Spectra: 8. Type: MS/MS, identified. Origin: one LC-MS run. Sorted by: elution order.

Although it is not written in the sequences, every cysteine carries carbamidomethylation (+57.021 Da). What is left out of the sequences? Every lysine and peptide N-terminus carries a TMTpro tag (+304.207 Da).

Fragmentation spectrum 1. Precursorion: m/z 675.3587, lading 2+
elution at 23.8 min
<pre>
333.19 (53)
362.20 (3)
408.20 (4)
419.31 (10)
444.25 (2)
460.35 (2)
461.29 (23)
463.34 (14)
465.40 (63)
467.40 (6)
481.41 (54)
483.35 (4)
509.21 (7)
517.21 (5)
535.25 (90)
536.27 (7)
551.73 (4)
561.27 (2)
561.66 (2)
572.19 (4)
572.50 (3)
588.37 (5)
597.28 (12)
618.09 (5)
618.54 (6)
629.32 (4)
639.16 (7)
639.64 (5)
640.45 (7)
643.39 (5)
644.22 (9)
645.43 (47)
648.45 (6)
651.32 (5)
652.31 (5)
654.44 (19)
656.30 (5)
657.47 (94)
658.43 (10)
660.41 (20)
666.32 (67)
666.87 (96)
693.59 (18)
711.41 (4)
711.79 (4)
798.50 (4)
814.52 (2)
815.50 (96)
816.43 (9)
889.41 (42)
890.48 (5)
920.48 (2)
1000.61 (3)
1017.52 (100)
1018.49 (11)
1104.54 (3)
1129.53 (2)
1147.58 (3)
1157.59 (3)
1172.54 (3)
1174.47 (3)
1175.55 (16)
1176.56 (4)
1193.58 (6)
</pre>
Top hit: RPAADSDSAR (very strong)
From protein: Putative RNA polymerase sigma factor (KY5_4536c, A0A291QDJ5)
Identified fragments: 333.19 [y3]; 461.29 [b1]; 517.21 [y5-H2O]; 535.25 [y5]; 536.27 [y5 M+1]; 629.32 [b3]; 666.32 [precursor-H2O^2]; 798.50 [b5-NH3]; 815.50 [b5]; 816.43 [b5 M+1]; 889.41 [y9]; 890.48 [y9 M+1]; 1017.52 [b7]; 1018.49 [b7 M+1]; 1104.54 [b8]; 1147.58 [a9]; 1157.59 [b9-H2O]; 1175.55 [b9]; 1176.56 [b9 M+1]

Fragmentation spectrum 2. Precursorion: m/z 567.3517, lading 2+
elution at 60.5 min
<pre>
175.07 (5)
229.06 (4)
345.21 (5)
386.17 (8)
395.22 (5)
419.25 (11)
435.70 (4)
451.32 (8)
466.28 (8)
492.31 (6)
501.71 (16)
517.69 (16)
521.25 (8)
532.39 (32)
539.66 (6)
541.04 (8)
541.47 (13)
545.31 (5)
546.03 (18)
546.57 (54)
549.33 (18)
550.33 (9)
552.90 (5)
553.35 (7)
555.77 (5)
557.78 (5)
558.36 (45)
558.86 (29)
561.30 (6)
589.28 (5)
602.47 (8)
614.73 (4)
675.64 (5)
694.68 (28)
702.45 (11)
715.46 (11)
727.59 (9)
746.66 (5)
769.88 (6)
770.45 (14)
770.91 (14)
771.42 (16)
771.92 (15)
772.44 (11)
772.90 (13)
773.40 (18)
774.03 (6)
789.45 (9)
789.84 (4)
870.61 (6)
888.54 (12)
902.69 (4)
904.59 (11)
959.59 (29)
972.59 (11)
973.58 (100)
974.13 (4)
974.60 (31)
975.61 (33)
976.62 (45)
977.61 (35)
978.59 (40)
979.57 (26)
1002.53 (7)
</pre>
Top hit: NLGLSVAR (very strong)
From protein: ABC transporter ATP-binding protein (KY5_2386c, A0A291Q7J4)
Identified fragments: 175.07 [y1]; 229.06 [y2-NH3]; 345.21 [y3]; 419.25 [b1]; 532.39 [b2]; 545.31 [y5]; 558.36 [precursor-H2O^2]; 561.30 [a3]; 589.28 [b3]; 602.47 [y6]; 702.45 [b4]; 715.46 [y7]; 771.42 [b5-H2O]; 789.45 [b5]; 870.61 [b6-H2O]; 888.54 [b6]; 959.59 [b7]

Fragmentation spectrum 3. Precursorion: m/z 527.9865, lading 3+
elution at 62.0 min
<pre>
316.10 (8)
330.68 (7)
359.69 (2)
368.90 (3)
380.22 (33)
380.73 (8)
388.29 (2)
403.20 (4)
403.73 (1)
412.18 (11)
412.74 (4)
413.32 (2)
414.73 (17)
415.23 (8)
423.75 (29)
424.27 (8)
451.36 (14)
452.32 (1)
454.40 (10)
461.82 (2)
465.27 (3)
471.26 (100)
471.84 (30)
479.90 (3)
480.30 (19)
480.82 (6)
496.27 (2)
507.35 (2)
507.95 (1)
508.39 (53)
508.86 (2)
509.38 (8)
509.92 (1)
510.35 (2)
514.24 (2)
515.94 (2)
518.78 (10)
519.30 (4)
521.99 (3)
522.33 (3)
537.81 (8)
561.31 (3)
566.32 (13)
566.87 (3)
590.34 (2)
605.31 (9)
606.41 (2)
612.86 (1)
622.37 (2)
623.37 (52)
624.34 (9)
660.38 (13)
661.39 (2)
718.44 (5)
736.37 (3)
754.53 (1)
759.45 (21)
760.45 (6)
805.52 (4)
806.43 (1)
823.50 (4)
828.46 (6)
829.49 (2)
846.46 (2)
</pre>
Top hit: GAQVVSLDGK (very strong)
From protein: Pyrrolo-quinoline quinone repeat domain-containing protein (KY5_3345c, A0A291QA52)
Identified fragments: 380.22 [b5^2]; 412.18 [y5^2]; 414.73 [b6-H2O^2]; 423.75 [b6^2]; 451.36 [y1]; 452.32 [y1 M+1]; 461.82 [y6^2]; 471.26 [b7-H2O^2]; 480.30 [b7^2]; 508.39 [y2]; 537.81 [b8^2]; 561.31 [b3]; 566.32 [b9^2 or y8-H2O^2]; 605.31 [y3-H2O]; 606.41 [y3-H2O M+1]; 623.37 [y3]; 624.34 [y3 M+1]; 660.38 [b4]; 661.39 [b4 M+1]; 718.44 [y4-H2O]; 736.37 [y4]; 759.45 [b5]; 760.45 [b5 M+1]; 805.52 [y5-H2O]; 806.43 [y5-H2O M+1]; 823.50 [y5]; 828.46 [b6-H2O]; 846.46 [b6]

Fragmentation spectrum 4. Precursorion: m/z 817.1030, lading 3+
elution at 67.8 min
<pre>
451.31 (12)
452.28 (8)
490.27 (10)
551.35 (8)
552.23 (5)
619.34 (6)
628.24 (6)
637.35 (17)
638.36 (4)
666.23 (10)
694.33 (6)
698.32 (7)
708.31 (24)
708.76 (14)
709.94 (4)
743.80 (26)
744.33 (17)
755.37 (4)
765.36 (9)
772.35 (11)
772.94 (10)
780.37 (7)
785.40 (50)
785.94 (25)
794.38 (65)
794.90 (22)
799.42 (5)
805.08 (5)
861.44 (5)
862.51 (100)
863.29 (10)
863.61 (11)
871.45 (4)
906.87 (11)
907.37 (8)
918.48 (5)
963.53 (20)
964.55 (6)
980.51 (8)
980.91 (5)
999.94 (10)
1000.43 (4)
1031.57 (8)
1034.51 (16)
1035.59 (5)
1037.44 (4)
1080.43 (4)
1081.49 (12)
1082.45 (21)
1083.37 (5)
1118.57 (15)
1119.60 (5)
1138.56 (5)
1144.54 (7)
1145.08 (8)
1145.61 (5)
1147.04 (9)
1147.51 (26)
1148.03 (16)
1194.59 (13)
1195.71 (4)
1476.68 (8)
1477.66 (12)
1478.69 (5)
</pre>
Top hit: ANPPAYLSHCATPGAWK (very strong)
From protein: Putative secreted protein (KY5_1800c, A0A291Q5K5)
Identified fragments: 451.31 [y1]; 490.27 [b2]; 628.24 [b9^2]; 637.35 [y2]; 638.36 [y2 M+1]; 666.23 [y9^2]; 708.76 [b10^2]; 743.80 [b11^2]; 755.37 [b5]; 765.36 [y4]; 785.40 [b12-H2O^2]; 794.38 [b12^2]; 862.51 [y5]; 871.45 [b14^2]; 906.87 [b15^2]; 918.48 [b6]; 963.53 [y6]; 964.55 [y6 M+1]; 980.51 [y15^2]; 999.94 [b16^2]; 1031.57 [b7]; 1034.51 [y7]; 1035.59 [y7 M+1]; 1037.44 [y16^2]; 1118.57 [b8]; 1119.60 [b8 M+1]; 1194.59 [y8]; 1195.71 [y8 M+1]

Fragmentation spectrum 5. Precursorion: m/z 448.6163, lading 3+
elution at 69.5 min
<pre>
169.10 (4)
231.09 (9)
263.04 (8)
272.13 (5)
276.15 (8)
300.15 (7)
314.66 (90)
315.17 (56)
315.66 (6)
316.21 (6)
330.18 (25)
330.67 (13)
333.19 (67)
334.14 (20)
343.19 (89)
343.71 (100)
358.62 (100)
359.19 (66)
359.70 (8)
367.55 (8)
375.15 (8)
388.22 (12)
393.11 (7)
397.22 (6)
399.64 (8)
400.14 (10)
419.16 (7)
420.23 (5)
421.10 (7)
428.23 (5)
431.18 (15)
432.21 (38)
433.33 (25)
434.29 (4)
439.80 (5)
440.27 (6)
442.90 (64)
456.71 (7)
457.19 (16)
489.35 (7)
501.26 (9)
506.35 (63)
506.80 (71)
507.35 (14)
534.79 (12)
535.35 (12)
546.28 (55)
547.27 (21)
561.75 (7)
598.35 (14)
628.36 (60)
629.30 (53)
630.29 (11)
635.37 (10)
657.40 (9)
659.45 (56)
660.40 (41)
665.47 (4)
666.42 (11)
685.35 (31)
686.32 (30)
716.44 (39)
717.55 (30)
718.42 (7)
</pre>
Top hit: ALGIGPVVGTR (very strong)
From protein: Tricorn protease homolog (KY5_2665c, A0A291Q885)
Identified fragments: 276.15 [y2]; 314.66 [y6^2]; 333.19 [y3]; 343.19 [y7^2]; 358.62 [b5^2]; 400.14 [y8^2]; 428.23 [y9^2]; 432.21 [y4]; 442.90 [precursor-H2O^3]; 489.35 [b2]; 506.80 [b8^2]; 534.79 [b9^2]; 546.28 [b3]; 547.27 [b3 M+1]; 628.36 [y6]; 659.45 [b4]; 685.35 [y7]; 716.44 [b5]

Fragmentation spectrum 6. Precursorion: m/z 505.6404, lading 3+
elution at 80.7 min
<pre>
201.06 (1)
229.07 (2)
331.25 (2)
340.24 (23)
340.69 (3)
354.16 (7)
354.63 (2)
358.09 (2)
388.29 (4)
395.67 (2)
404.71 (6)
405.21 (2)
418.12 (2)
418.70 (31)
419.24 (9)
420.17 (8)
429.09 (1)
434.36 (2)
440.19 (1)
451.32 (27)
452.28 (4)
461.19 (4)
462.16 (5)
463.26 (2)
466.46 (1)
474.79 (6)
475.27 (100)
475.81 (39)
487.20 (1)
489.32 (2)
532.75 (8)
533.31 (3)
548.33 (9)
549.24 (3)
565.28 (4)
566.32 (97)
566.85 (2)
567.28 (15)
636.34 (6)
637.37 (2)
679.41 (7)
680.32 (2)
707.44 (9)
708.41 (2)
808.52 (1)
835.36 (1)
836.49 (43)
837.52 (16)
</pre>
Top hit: LAFAEIDK (very strong)
From protein: Ribosome maturation factor RimP (rimP, A0A291QH75)
Identified fragments: 340.24 [y3^2]; 354.16 [b4^2]; 404.71 [y4^2]; 418.70 [b5^2]; 451.32 [y1]; 452.28 [y1 M+1]; 475.27 [b6^2]; 489.32 [b2]; 532.75 [b7^2]; 548.33 [y2-H2O]; 566.32 [y2]; 636.34 [b3]; 637.37 [b3 M+1]; 679.41 [y3]; 680.32 [y3 M+1]; 707.44 [b4]; 708.41 [b4 M+1]; 808.52 [y4]; 836.49 [b5]; 837.52 [b5 M+1]

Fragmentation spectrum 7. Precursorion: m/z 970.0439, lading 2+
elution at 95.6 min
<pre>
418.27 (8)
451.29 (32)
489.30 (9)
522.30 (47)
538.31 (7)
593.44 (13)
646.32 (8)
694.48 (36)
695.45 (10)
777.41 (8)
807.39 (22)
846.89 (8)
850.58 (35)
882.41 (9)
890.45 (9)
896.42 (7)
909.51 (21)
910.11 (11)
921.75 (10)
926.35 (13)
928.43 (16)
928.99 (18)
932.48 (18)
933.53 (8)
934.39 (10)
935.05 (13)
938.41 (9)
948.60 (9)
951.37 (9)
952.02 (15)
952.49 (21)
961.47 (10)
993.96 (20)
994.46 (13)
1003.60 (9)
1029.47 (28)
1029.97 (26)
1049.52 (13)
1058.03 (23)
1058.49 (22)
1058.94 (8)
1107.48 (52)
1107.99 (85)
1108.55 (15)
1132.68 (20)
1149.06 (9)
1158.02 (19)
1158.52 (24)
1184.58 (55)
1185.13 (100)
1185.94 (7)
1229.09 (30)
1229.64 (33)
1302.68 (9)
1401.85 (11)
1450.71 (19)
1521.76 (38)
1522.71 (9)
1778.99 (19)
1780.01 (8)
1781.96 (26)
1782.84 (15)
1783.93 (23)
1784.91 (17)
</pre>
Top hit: LASNSLLEGLVYAER (strong)
From protein: L-aspartate oxidase (KY5_4478, A0A291QDB0)
Identified fragments: 418.27 [b1]; 489.30 [b2]; 538.31 [y4]; 777.41 [b5]; 807.39 [y7]; 890.45 [b6]; 1003.60 [b7]; 1049.52 [y9]; 1132.68 [b8]; 1302.68 [b10]; 1401.85 [b11]; 1450.71 [y13]; 1521.76 [y14]; 1522.71 [y14 M+1]

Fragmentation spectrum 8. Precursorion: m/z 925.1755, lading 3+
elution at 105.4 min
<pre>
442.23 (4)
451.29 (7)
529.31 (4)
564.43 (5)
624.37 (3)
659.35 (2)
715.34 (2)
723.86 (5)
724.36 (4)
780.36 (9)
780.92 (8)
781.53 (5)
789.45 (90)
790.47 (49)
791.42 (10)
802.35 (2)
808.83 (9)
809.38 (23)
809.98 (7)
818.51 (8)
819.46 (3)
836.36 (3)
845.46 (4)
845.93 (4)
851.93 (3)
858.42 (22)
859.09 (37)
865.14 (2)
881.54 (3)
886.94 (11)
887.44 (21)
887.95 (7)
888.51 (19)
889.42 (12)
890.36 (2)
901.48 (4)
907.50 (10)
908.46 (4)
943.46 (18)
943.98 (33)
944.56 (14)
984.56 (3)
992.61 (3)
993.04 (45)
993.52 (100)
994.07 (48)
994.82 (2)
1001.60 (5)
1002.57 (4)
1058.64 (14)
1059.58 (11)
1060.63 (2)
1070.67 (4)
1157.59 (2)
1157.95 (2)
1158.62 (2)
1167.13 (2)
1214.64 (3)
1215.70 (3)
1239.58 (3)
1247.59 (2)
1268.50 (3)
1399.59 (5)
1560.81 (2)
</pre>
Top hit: DVEAVTPVMAELGVGLVPYSPLGR (strong)
From protein: Aldo-keto reductase (KY5_0368, A0A291Q1L5)
Identified fragments: 442.23 [y4]; 529.31 [y5]; 780.36 [b12^2]; 789.45 [y7]; 790.47 [y7 M+1]; 809.38 [b13^2]; 818.51 [b5]; 819.46 [b5 M+1]; 858.42 [b14^2]; 887.44 [b15^2]; 901.48 [b6-H2O]; 943.98 [b16^2]; 993.52 [b17^2]; 1001.60 [y9]; 1002.57 [y9 M+1]; 1058.64 [y10]; 1059.58 [y10 M+1]; 1214.64 [y12]

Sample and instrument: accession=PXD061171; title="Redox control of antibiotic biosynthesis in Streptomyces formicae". Taxon: Streptomyces formicae. Experimental condition: material: whole-cell biomass; medium: SFM agar; time: 5 days growth. The digestion used trypsin. Spectra from Orbitrap Eclipse, fragmentation method CID. Expect fragment mass errors of up to 0.5 m/z.